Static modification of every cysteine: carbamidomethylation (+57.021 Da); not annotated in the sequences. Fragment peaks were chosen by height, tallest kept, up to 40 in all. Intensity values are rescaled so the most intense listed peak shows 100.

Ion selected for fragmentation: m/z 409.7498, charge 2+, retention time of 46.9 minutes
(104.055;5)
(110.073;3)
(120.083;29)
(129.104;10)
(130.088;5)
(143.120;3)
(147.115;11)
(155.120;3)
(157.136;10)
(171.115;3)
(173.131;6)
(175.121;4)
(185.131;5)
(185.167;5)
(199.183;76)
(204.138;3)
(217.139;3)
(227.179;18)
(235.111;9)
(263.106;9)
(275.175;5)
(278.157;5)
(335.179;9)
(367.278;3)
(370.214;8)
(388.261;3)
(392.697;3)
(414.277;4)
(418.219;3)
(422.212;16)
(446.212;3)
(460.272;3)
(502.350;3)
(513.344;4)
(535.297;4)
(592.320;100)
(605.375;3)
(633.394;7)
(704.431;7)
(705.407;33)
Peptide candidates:
1. LLGLSGMK [high]
Chemical formula: C36H67N9O10S
Share of listed intensity explained: 67%
Bond coverage: 7 of 7
Source protein: Thiol reductant ABC exporter subunit CydD (cydD, A0AAW8R6M4)
Residues: 6-13
Protein's organism: Carnobacterium divergens
Observed mass: 817.485 Da
Residues the ladder does not order: none
Peaks accounted for: 104.055 Imm-M, 129.104 y1-18, 130.088 y1-17, 143.120 internal LG-28, 147.115 y1, 171.115 internal LG, 199.183 a2, 227.179 b2, 278.157 y2, 335.179 y3, 422.212 y4, 535.297 y5, 592.320 y6, 705.407 y7

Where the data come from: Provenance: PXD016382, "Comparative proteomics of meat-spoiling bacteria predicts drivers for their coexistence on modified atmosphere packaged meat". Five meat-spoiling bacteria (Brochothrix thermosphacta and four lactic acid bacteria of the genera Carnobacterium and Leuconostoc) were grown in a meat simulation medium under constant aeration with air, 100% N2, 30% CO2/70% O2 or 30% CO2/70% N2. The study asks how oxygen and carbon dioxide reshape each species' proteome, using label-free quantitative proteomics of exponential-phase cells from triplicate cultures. Sample details: material: bacterial cells; medium: meat simulation medium; time: exponential growth phase. The protein sample was treated with trypsin for digestion. Fragmentation: HCD; instrument: Q Exactive HF-X.